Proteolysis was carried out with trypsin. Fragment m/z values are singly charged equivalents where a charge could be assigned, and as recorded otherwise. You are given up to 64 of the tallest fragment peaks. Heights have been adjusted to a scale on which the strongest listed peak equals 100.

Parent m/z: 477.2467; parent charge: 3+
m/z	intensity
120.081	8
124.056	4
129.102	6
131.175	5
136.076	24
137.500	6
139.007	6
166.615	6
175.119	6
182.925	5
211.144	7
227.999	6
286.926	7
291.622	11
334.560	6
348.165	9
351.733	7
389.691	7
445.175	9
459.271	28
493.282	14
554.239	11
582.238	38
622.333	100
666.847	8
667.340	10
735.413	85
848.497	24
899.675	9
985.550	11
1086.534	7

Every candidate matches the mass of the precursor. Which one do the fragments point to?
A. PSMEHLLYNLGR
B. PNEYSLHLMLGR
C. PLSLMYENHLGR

It's A: PSMEHLLYNLGR. Count of matched b and y ions: 12 for A, 2 for B and 3 for C.

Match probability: 99%
Explained peaks: 175.119 (y1), 459.271 (y4), 622.333 (y5), 735.413 (y6), 848.497 (y7), 985.550 (y8), 493.282 (y8²⁺), 666.847 (y11²⁺), 445.175 (b4), 582.238 (b5), 291.622 (b5²⁺), 348.165 (b6²⁺), 554.239 (a5), 136.076 (imm. Y)